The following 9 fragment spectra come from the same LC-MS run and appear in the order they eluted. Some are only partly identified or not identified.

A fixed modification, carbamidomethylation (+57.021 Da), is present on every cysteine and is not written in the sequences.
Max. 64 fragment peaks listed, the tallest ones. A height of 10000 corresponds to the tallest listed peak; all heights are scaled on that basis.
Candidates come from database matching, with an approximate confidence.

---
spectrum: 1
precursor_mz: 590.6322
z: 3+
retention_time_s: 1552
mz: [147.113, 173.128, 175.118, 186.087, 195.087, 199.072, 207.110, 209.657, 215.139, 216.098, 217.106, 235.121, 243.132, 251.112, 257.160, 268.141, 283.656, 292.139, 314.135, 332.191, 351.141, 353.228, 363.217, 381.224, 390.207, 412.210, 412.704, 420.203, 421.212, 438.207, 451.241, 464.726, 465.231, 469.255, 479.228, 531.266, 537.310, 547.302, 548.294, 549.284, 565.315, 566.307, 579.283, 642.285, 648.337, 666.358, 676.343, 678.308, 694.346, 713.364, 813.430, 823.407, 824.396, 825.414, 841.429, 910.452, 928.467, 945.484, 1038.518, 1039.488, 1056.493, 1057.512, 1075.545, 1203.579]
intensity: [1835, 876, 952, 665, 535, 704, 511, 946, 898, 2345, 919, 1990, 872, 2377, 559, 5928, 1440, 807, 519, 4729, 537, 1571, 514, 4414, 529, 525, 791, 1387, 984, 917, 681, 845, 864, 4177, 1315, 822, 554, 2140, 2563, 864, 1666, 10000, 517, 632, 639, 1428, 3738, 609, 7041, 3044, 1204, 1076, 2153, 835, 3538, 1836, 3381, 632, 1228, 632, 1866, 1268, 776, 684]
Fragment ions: y1+ +K (147.113) | y3+ +GQ (332.191) | y4+ +H (469.255) | y5+ +P (566.307) | y5++ (283.656) | y6+ +F (713.364) | y7+ +Q (841.429) | y7++ (421.212) | y8+ +S (928.467) | b10++ (465.231) | b11+ +Q (1057.512) | y2-H2O+ (257.160) | y4-H2O+ (451.241) | y5-NH3+ (549.284) | y7-NH3+ (824.396) | y7-NH3++ (412.704) | y8-H2O+ (910.452) | y13-H2O++ (676.343) | b9-NH3+ (825.414) | internal GQ (186.087) | internal HG (195.087) | internal SQ (216.098) | internal PHG (292.139)
Plausible peptides:
1) SKGQLPSGSSQFPHGQK	highly likely, 85%
PTMs: none; Theoretical neutral mass: 1768.8856 Da; Bonds covered: 7 of 16; Organism: Homo sapiens; Neutral mass: 1768.875 Da

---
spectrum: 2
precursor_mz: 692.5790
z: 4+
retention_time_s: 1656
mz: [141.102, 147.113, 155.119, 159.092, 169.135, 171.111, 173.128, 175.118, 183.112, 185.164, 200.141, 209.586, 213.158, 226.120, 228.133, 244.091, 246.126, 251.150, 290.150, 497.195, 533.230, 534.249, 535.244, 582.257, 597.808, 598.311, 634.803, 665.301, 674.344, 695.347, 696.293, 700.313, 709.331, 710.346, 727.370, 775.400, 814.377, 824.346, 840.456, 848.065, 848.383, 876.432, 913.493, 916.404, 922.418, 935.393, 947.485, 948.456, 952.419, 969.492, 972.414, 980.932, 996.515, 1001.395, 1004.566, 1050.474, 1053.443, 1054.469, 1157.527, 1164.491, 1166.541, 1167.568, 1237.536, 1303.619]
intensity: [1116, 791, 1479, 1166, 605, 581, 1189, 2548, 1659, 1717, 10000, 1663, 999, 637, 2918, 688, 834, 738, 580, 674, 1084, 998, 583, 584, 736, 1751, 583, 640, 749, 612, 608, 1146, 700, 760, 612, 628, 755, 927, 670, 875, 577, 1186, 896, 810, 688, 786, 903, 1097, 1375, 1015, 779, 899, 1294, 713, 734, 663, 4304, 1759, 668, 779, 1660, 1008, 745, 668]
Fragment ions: y1+ +R (175.118) | y2+ +D (290.150) | y4+ +NE (533.230) | y5+ +Y (696.293) | y6+ +Q (824.346) | y7+ +Q (952.419) | y8+ +T (1053.443) | y9+ +L (1166.541) | y10+ +H (1303.619) | y15++ (916.404) | y16++ +E (980.932) | y19++ +TEH (1164.491) | y20+++ +I (814.377) | b2+ +NI (228.133) | y7-NH3+ (935.393) | y16-NH3++ (972.414) | a2+ (200.141) | internal VA (171.111) | internal IV-CO (185.164) | internal IV (213.158) | internal QD (244.091) | internal HL (251.150) | internal TEHE (497.195)
Plausible peptides:
1) NIVITEHEVAQDDHLTQQYNEDR	almost certain, 99%
PTMs: none; Theoretical neutral mass: 2766.2845 Da; Bonds covered: 14 of 22; Organism: Homo sapiens; Neutral mass: 2766.287 Da

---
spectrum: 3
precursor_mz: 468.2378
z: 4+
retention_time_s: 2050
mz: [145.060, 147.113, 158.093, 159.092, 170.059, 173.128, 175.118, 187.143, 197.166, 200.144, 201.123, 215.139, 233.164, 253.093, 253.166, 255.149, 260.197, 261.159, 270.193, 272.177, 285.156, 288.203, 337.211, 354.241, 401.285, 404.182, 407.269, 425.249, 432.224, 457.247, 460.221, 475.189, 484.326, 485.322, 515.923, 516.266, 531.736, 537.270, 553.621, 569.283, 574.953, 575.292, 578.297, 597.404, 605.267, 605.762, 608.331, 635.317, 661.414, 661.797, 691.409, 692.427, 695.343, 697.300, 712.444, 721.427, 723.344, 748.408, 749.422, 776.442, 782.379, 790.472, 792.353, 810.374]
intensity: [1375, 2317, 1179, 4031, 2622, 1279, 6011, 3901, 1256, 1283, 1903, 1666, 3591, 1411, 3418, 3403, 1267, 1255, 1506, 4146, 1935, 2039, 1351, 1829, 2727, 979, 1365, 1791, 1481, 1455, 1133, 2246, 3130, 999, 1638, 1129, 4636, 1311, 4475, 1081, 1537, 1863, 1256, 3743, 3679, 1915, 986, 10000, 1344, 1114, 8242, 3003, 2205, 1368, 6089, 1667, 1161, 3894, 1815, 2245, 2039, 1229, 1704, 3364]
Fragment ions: y1+ +R (175.118) | y2+ +L (288.203) | y3+ +L (401.285) | y5+ +LM(ox) (661.414) | y6+ +D (776.442) | y7++ +H (457.247) | y14+++ (537.270) | y15+++ +L (574.953) | b2+ +FL (261.159) | b11++ (605.267) | b12++ +L (661.797) | y1-NH3+ (158.093) | y2-H2O+ (270.193) | y4-CH4SO+ (484.326) | y5-CH4SO+ (597.404) | y7-CH4SO++ (425.249) | a2+ (233.164) | y15+++ isotope (575.292)
Plausible peptides:
1) FLRPGD(-h2o)DSSHDLM(ox)LLR	less likely, 20%
2) FLRPGDD(-h2o)SSHDLM(ox)LLR	less likely, 20%
3) FLRPGDDS(-h2o)SHDLM(ox)LLR	less likely, 20%
4) FLRPGDDSS(-h2o)HDLM(ox)LLR	less likely, 20%
The peaks do not settle the modification site.
Organism: Homo sapiens; Neutral mass: 1868.922 Da

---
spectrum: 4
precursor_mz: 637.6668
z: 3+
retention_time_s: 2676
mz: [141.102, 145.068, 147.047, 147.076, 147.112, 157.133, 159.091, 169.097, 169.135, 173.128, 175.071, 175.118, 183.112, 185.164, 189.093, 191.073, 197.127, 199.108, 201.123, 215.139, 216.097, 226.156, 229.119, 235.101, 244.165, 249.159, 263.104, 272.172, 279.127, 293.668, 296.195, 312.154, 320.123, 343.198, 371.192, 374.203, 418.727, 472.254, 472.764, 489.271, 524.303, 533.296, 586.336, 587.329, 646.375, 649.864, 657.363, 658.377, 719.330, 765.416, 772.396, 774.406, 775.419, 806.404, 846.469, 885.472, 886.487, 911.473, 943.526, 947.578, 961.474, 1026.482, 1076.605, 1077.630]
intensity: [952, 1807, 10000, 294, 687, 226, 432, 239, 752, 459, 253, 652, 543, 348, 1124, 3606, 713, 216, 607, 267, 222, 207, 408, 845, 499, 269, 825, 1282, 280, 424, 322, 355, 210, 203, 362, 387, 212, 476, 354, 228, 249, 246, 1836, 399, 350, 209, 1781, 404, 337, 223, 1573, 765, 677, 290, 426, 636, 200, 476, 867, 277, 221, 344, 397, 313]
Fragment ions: y1+ +R (175.118) | y2+ +P (272.172) | y6+ (774.406) | y7+ +H (911.473) | y8+ +D (1026.482) | y14++ (806.404) | b7+ (772.396) | b8+ +I (885.472) | imm W (159.091)
Plausible peptides:
1) IWGSSQLIDHPYLEPR	more likely than not, 65%
Neutral mass: 1909.979 Da

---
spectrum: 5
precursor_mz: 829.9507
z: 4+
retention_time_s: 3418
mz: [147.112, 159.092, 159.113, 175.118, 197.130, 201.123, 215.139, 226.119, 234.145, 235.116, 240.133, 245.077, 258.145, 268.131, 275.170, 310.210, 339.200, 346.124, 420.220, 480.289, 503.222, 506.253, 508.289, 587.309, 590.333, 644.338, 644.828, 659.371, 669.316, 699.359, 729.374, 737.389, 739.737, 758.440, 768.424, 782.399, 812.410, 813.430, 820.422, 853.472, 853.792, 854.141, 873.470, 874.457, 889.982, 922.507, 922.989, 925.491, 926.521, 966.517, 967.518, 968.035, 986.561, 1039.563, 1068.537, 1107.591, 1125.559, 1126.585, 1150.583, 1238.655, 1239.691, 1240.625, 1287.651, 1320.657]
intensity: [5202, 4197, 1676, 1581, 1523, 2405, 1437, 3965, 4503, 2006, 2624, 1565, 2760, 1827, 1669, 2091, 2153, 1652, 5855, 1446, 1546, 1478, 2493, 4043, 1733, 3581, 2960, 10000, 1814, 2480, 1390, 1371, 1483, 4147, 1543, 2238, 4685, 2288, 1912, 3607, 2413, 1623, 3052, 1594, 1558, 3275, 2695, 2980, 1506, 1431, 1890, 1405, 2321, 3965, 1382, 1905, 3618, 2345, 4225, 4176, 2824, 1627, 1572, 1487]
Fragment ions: y1+ +K (147.112) | y2+ +Q (275.170) | y6+ (659.371) | y7+ +V (758.440) | y8+ +D (873.470) | y9+ +L (986.561) | y16++ (874.457) | y17++ +P (922.989) | b5+ (587.309) | b7+ +PQ (812.410) | b8+ +L (925.491) | b17++ (968.035) | b23+++ (853.792) | y2-NH3+ (258.145) | b10-H2O+ (1107.591) | internal LPQ (339.200) | internal TDE (346.124)
Plausible peptides:
1) KTDELPQLVTLPHPN(deam)LHGPEILDVPSTVQK	about even, 45%
2) KTDELPQLVTLPHPNLHGPEILDVPSTVQK with an M+1 precursor	less likely, 25%
Either deamidation, or the instrument picked a heavier isotope.
Neutral mass: 3315.774 Da

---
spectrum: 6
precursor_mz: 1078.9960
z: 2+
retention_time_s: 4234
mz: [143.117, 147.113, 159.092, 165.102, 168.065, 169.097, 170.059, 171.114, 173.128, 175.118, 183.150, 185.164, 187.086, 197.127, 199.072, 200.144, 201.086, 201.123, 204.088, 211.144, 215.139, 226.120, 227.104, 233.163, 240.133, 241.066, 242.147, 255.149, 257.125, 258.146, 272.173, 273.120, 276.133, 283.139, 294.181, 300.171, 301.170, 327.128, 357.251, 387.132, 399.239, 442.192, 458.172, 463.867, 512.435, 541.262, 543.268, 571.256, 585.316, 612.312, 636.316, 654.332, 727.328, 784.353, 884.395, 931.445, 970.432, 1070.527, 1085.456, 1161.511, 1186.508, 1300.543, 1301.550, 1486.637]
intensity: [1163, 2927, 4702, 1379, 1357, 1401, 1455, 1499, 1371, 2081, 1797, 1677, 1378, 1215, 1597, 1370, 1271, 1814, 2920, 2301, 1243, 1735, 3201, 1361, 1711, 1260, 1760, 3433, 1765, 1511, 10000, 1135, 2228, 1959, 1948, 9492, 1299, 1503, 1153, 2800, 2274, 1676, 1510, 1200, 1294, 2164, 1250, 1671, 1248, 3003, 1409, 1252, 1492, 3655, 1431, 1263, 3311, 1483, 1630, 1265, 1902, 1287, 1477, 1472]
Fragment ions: y1+ +K (147.113) | y2+ +F (294.181) | y5+ +NGF (612.312) | y6+ +D (727.328) | y7+ +G (784.353) | y8+ +W (970.432) | y9+ +D (1085.456) | y10+ +T (1186.508) | y11+ +N (1300.543) | y12+ +W (1486.637) | b2+ +WL (300.171) | b3+ +V (399.239) | b6-NH3+ (654.332) | a2+ (272.173) | internal ANS (273.120) | imm W (159.092) | y11+ isotope (1301.550)
Plausible peptides:
1) WLVANSWNTDWGDNGFFK	almost certain, 99%
PTMs: none; Theoretical neutral mass: 2155.9752 Da; Bonds covered: 12 of 17; Organism: Homo sapiens; Neutral mass: 2155.977 Da

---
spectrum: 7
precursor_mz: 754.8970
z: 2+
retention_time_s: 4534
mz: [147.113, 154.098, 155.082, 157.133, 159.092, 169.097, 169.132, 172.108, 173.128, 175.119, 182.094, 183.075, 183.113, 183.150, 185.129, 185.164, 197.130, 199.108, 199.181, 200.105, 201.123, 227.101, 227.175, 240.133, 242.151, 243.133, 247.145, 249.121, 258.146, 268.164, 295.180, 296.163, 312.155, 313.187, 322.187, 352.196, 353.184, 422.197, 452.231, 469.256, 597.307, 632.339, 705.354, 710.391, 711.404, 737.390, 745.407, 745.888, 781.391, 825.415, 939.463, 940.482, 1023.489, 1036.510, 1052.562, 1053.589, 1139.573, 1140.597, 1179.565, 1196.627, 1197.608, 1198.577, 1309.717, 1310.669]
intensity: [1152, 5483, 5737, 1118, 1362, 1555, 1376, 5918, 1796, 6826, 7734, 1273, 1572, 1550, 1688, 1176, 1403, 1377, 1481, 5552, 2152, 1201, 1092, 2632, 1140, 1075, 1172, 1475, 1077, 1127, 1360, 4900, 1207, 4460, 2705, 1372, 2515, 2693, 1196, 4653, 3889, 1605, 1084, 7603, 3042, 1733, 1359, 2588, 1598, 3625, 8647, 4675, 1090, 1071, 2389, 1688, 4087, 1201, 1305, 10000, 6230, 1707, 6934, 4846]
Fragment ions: y1+ +R (175.119) | y2+ +F (322.187) | y3+ +F (469.256) | y4+ +Q (597.307) | y5+ +L (710.391) | y6+ +D (825.415) | y7+ +N (939.463) | y8+ +L (1052.562) | y9+ +S (1139.573) | y10+ +G (1196.627) | b2+ +QA (200.105) | b3+ +L (313.187) | y3-NH3+ (452.231) | y10-NH3+ (1179.565) | b2-H2O+ (182.094) | b2-NH3+ (183.075) | b3-H2O+ (295.180) | b3-NH3+ (296.163) | b4-H2O+ (352.196) | b4-NH3+ (353.184) | b8-H2O+ (781.391) | a2+ (172.108) | prec-H2O++ (745.888) | internal AL-CO (157.133) | internal SL-CO (173.128) | internal SL-H2O (183.113) | internal AL (185.129) | internal SL (201.123) | internal LGS-H2O (240.133) | internal LQ (242.151) | internal LGS (258.146)
Plausible peptides:
1) QALGSLNDLQFFR	almost certain, 99%
PTMs: none; Theoretical neutral mass: 1507.7783 Da; Bonds covered: 11 of 12; Organism: Homo sapiens; Neutral mass: 1507.779 Da

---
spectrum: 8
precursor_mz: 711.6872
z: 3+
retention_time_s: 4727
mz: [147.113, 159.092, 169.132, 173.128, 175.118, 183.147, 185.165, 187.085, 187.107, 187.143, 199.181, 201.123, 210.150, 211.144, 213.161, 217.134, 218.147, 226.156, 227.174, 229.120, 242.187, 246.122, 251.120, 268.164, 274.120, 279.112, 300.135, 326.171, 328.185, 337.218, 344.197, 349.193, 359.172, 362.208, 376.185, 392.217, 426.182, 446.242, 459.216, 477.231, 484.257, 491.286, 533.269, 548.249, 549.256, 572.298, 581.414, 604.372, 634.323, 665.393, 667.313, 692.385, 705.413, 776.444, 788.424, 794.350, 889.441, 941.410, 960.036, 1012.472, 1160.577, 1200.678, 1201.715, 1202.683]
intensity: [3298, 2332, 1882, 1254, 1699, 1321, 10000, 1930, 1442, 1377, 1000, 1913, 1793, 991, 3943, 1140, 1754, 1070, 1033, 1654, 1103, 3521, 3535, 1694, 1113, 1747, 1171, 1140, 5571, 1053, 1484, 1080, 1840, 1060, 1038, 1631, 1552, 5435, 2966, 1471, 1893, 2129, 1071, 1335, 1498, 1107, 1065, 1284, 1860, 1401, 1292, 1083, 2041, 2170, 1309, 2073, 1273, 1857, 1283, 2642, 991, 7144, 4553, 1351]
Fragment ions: y1+ +K (147.113) | y2+ +A (218.147) | y3+ +M (349.193) | y4+ +P (446.242) | y5+ +S (533.269) | y6+ +T (634.323) | y7+ +C (794.350) | y8+ +F (941.410) | y9+ +A (1012.472) | b2+ +MF (279.112) | b3+ +F (426.182) | y2-NH3+ (201.123) | a2+ (251.120) | internal LGP (268.164) | internal PMA (300.135)
Plausible peptides:
1) MFFALGPVASVAFCTSPMAK with an M+1 precursor	almost certain, 99%
PTMs: only the fixed ones; Theoretical neutral mass: 2131.0305 Da; Bonds covered: 11 of 19; Organism: Homo sapiens; Neutral mass: 2132.040 Da (M+1 peak)

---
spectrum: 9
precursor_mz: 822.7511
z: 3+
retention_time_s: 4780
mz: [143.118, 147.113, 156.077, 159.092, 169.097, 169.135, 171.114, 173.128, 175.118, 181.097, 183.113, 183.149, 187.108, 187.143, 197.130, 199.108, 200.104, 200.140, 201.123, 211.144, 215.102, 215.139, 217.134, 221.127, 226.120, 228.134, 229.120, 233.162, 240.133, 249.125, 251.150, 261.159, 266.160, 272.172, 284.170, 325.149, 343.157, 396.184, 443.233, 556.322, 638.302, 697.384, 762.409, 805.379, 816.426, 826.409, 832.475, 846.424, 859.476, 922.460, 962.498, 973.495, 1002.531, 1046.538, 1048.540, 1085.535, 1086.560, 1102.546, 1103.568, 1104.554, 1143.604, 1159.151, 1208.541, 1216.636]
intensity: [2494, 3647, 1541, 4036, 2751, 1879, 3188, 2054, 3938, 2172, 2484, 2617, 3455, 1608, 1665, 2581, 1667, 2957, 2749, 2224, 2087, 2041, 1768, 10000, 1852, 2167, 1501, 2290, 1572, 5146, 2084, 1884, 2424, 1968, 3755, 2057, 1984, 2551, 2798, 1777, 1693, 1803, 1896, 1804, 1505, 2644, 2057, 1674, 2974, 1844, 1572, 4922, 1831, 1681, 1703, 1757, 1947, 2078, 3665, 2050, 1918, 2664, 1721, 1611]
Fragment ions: y1+ +K (147.113) | y2+ +H (284.170) | y5+ +NWL (697.384) | y6+ +E (826.409) | y7+ +F (973.495) | y8+ +I (1086.560) | y9+ +G (1143.604) | b2+ +TF (249.125) | b7+ (816.426) | b8+ +W (1002.531) | b9+ +T (1103.568) | y2-H2O+ (266.160) | b9-H2O+ (1085.535) | a2+ (221.127) | imm W (159.092)
Plausible peptides:
1) TFFIIHGWTMSGIFENWLHK with an M+2 precursor	almost certain, 99%
PTMs: none; Theoretical neutral mass: 2463.2198 Da; Bonds covered: 11 of 19; Organism: Homo sapiens; Neutral mass: 2465.231 Da (M+2 peak)

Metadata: Biological source: Homo sapiens. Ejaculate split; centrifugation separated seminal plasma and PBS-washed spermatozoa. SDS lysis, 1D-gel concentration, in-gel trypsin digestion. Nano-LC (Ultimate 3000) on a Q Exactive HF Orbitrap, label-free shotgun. The sample was digested using trypsin. Tandem mass spectra were obtained on Q Exactive HF.